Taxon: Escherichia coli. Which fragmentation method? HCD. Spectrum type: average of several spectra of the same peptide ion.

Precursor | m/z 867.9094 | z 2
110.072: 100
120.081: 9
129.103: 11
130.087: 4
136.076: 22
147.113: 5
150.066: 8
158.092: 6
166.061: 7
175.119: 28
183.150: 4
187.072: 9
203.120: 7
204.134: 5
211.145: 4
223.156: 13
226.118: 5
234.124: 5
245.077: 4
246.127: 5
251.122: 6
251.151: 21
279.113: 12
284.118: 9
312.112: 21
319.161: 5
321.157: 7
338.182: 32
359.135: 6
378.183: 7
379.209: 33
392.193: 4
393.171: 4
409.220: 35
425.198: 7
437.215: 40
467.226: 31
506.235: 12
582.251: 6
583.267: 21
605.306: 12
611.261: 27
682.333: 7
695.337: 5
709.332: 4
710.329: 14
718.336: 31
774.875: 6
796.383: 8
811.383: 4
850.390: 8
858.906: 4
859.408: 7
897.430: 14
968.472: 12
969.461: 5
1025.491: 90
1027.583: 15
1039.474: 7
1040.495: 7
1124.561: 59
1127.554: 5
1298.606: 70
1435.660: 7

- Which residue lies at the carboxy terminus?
  Residue: arginine (R).

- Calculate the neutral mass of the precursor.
  The value is 1733.804 Da, the product of (m/z − 1.00728) and 2.

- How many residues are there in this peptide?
  The peptide has 15 residues.

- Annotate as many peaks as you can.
    110.072 immonium H
  136.076 immonium Y
  158.092 y1-NH3
  175.119 y1
  187.072 b2
  223.156 internal LH-CO
  245.077 internal DE
  251.151 internal LH
  284.118 internal HC[Propionamide]-CO
  312.112 internal HC[Propionamide]
  321.157 y2-NH3
  338.182 y2
  409.220 a4
  425.198 internal LHC[Propionamide]
  437.215 b4
  467.226 y3
  582.251 y4
  583.267 a5
  611.261 b5
  682.333 a6
  695.337 y5
  709.332 y12-H2O^2
  710.329 b6
  718.336 y12^2
  774.875 y13^2
  796.383 y6
  858.906 parent-H2O^2
  859.408 parent-H2O^2 13C
  897.430 y7
  968.472 y8
  969.461 y8 13C
  1025.491 y9
  1124.561 y10
  1298.606 y11
  1435.660 y12

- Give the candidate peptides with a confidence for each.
  GELHC[Propionamide]VGATTLDEYR
Certainty: confident
Alternative assignments: n/a

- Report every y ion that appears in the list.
  y1, y2, y3, y4, y5, y6, y7, y8, y9, y10, y11, y12 and y13.

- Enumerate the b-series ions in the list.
  b2, b4, b5 and b6.